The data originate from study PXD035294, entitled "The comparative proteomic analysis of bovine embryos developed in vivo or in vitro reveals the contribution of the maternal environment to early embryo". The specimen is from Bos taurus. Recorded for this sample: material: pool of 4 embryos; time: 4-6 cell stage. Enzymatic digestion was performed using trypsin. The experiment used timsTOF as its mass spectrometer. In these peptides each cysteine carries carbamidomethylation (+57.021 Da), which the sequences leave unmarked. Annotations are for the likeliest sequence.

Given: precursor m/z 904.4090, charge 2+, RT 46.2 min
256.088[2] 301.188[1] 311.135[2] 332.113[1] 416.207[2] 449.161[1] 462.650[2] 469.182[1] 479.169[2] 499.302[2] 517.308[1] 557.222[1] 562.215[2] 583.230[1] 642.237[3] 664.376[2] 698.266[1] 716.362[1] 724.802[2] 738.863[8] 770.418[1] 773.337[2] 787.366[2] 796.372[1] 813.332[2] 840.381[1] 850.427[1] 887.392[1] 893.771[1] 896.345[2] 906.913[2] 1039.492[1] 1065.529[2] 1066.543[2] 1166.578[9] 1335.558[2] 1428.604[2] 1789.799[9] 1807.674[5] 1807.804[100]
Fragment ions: 332.113 b3; 499.302 y4-H2O; 517.308 y4; 642.237 b5; 664.376 y5; 738.863 y12^2; 787.366 y13-H2O^2; 796.372 y13^2; 1065.529 y9; 1166.578 y10; 1807.804 parent
Possible sequences: {"ESDYFTSQGEFRVDK": 0.99}
Modifications: none | Molecular formula: C79H114N20O29 | Intensity explained: 69% | Bond coverage: 6 of 14 | Protein: Dolichyl-diphosphooligosaccharide--protein glycosyltransferase subunit STT3B (STT3B, A5D7G6) | Organism: Bos taurus | Neutral mass: 1806.803 Da | Residues the ladder does not order: E1-S2, Y4-F5, S7-E10, R12-K15